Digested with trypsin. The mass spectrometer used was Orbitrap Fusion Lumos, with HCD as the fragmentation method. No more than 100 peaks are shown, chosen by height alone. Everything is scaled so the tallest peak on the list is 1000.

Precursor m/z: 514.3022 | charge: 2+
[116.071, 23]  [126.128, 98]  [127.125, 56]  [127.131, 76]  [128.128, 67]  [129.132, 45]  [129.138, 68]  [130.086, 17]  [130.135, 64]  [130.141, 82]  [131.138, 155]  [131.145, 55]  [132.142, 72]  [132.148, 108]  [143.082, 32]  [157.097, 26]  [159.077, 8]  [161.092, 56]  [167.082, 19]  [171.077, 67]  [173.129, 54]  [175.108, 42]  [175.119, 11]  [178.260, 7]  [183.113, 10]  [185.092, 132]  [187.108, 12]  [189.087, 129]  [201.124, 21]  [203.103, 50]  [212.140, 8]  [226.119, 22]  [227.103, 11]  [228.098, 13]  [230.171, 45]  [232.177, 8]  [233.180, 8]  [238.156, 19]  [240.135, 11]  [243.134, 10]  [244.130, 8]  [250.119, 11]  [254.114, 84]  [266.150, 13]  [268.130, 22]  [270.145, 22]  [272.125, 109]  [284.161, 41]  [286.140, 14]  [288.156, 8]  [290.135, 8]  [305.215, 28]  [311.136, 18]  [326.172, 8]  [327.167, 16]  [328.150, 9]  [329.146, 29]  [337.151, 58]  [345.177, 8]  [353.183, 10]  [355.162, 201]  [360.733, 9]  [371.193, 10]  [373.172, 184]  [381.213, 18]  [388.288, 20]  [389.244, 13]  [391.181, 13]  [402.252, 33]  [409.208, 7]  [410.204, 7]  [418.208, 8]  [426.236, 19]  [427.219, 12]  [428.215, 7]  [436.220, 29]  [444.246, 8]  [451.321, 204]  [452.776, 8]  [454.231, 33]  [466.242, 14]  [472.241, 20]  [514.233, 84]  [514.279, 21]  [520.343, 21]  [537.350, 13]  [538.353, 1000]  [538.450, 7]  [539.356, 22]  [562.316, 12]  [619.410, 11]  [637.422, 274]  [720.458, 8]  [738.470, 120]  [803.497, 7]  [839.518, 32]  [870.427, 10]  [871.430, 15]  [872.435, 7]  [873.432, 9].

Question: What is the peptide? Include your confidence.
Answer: STTTVSK(tmtpro)
Posterior probability: 99%
Close rivals: nothing close

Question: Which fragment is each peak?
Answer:
* 126.13 = tag reporter
* 127.13 = tag reporter
* 127.13 = tag reporter
* 128.13 = tag reporter
* 129.13 = tag reporter
* 129.14 = tag reporter
* 130.14 = tag reporter
* 130.14 = tag reporter
* 131.14 = tag reporter
* 131.15 = tag reporter
* 132.14 = tag reporter
* 132.15 = tag reporter
* 161.09 = a2
* 171.08 = b2-H2O
* 173.13 = TV-CO internal
* 175.11 = TT-CO internal
* 183.11 = TV-H2O internal
* 185.09 = TT-H2O internal
* 187.11 = VS internal
* 189.09 = b2
* 201.12 = TV internal
* 203.10 = TT internal
* 270.15 = TVS-H2O internal
* 272.13 = b3-H2O
* 288.16 = TVS internal
* 290.14 = b3
* 305.22 = whole tag
* 360.73 = y4-H2O^2+
* 373.17 = b4-H2O
* 391.18 = b4
* 451.32 = y1
* 472.24 = b5-H2O
* 520.34 = y2-H2O
* 538.35 = y2
* 539.36 = y2 M+1
* 619.41 = y3-H2O
* 637.42 = y3
* 720.46 = y4-H2O
* 738.47 = y4
* 839.52 = y5